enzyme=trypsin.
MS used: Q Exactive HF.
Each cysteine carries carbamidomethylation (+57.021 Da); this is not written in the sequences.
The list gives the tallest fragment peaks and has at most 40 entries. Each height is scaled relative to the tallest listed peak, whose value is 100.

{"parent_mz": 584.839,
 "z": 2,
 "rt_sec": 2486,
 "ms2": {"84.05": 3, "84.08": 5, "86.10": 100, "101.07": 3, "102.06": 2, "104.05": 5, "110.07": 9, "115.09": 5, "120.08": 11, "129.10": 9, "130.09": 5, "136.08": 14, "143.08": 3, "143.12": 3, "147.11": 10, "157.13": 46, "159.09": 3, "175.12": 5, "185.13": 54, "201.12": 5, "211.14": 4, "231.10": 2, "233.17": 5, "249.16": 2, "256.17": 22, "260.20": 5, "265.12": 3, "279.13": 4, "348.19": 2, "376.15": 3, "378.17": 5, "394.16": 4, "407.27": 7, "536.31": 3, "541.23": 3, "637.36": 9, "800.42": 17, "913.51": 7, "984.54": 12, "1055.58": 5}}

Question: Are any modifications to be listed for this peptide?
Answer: No, none to report.

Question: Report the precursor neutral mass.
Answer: Result 1167.663 Da; calc: (m/z − 1.00728) × 2.

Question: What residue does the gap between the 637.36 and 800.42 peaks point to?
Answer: Measured gap 163.06 versus residue mass 163.06: a match to tyrosine (Y).

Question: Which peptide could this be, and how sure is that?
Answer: LAALYTEFIK (almost certain, 99%)

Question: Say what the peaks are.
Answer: imm L/I at 86.10; b2 at 185.13; a2 at 157.13; b3 at 256.17; y6 at 800.42; imm Y at 136.08; y8 at 984.54; imm F at 120.08; y1 at 147.11; y1-H2O at 129.10; y5 at 637.36; y3 at 407.27; y7 at 913.51; y9 at 1055.58; imm K-NH3 at 84.08; internal AA-CO at 115.09; y2 at 260.20; internal TEF at 378.17; y1-NH3 at 130.09; internal YTE at 394.16; imm E-H2O at 84.05; internal YTEF at 541.23; y4 at 536.31; internal AA at 143.08; internal YT at 265.12; internal YTE-H2O at 376.15; internal TE at 231.10; internal ALY at 348.19; imm E at 102.06

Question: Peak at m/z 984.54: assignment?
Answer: Peak at m/z 984.54, assigned y8: the last 8 residues (ALYTEFIK), charge 1+.

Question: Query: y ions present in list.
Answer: y1, y2, y3, y4, y5, y6, y7, y8 and y9.